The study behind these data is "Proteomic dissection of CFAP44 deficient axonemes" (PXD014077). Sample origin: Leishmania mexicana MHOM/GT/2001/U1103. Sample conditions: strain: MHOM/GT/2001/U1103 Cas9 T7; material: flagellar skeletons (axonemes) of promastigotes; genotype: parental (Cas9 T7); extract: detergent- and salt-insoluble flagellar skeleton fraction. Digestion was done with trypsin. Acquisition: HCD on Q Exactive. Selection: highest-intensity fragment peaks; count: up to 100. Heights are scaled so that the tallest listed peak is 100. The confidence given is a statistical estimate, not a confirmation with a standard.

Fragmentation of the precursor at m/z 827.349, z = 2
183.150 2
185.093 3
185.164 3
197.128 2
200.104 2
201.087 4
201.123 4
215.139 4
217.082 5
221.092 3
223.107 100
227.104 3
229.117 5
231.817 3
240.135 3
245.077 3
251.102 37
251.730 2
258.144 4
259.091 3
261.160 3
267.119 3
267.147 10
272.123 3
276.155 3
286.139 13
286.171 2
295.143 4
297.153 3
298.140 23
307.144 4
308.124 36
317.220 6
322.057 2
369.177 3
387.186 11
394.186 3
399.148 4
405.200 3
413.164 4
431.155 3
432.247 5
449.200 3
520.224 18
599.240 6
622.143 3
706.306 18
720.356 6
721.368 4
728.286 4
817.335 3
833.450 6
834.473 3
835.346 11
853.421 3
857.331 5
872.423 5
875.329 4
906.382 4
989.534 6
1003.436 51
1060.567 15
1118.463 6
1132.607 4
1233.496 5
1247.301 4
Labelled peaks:
ion	m/z
y2 +EK	276.155
y3 +E	405.200
y4 +D	520.224
y5 +W	706.306
y6 +E	835.346
y7 +A	906.382
y8 +P	1003.436
y9 +D	1118.463
y10 +D	1233.496
b2 +SY	251.102
b3 +G	308.124
y2-18	258.144
y3-18	387.186
y6-18	817.335
a2	223.107
int. AE	201.087
int. LD-28	201.123
int. DE-28	217.082
int. YG	221.092
int. LD	229.117
int. DE	245.077
int. EE	259.091
int. GLD	286.139
int. PAE	298.140
int. DDPA	399.148
int. DPAE	413.164
int. EWD	431.155
int. YGLD	449.200
int. PAEWDE	728.286
Peptide call: SYGLDDPAEWDEEK
Confidence: 99%
Modified residues: none | Molecular formula: C72H100N16O29 | Backbone bonds with an ion: 11 of 13 | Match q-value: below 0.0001 | Protein: EFHB C-terminal EF-hand domain-containing protein (LMXM_36_3330, E9ATB2) | Location: 233-246 | Neutral mass: 1652.683 Da | Order not shown by the fragments: S1-Y2, E13-K14